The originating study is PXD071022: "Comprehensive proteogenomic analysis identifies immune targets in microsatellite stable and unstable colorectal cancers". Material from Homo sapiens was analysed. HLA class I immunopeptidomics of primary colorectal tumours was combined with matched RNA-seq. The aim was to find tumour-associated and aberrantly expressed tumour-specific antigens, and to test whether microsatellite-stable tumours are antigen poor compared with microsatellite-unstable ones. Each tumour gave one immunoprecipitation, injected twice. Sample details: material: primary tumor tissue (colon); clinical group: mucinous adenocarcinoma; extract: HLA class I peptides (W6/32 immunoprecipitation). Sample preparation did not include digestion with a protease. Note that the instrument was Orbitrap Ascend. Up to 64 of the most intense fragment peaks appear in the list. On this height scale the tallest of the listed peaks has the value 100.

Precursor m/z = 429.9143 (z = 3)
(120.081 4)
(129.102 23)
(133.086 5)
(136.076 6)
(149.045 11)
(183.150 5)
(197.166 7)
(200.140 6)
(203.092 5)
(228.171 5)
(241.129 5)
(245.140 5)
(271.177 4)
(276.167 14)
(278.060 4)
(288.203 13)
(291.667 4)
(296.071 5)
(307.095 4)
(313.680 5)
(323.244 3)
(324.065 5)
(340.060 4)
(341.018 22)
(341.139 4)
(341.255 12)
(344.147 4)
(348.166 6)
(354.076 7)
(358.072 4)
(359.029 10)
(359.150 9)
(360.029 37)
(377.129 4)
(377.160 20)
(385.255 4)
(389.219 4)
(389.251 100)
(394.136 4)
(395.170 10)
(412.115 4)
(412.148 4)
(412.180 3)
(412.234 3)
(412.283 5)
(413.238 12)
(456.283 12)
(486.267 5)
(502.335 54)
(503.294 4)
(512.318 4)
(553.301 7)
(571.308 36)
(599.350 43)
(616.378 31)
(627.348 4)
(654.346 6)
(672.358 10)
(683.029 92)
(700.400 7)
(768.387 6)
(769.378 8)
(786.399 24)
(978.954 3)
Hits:
* KVIDDTNITRL, 0.99
Molecular formula: C55H98N16O19; Calculated monoisotopic mass: 1286.7194 Da; Precursor mass error: +1.3 ppm; Bonds covered: 8 of 10; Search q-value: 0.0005; Observed mass: 1286.721 Da; Stretches of unproven order: K1-V2, R10-L11
Assignments:
389.251: y3
502.335: y4
599.350: y5-NH3
571.308: b5
616.378: y5
786.399: b7
288.203: y2
456.283: b4
341.255: b3
672.358: b6
769.378: b7-NH3
700.400: y6-NH3
553.301: b5-H2O
768.387: b7-H2O
654.346: b6-H2O
228.171: b2
271.177: y2-NH3
344.147: internal IDD
323.244: b3-H2O